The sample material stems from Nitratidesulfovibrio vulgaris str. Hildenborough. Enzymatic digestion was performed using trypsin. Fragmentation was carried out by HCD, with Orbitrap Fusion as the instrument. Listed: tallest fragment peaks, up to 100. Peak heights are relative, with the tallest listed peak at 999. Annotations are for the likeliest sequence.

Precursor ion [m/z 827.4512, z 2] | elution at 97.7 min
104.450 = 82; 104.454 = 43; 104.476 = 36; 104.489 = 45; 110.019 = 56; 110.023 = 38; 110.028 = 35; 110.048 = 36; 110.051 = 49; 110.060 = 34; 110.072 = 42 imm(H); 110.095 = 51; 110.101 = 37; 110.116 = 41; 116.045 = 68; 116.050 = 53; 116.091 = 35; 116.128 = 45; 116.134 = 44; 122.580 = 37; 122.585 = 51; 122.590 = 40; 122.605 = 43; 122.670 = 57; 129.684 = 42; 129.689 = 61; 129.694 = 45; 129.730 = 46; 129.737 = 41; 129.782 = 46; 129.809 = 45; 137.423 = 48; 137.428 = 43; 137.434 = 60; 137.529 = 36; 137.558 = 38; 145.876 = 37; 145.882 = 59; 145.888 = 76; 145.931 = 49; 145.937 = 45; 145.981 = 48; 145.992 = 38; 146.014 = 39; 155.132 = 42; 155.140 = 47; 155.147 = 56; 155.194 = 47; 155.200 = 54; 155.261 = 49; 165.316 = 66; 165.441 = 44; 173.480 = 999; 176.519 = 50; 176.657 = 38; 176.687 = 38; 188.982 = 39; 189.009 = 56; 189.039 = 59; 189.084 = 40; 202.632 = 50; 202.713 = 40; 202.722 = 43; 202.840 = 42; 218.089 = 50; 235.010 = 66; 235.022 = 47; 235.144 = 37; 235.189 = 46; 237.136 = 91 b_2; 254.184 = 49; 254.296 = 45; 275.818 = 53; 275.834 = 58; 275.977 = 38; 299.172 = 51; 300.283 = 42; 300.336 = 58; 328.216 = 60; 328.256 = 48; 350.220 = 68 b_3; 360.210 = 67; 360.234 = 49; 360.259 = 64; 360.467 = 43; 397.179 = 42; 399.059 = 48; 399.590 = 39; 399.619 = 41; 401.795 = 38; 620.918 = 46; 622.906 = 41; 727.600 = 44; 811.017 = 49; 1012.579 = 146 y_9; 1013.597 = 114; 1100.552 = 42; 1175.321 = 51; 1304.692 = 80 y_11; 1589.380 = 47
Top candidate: VHIYEPGLETLVQR
Estimated confidence: possible, 60%
Alternative assignments: n/a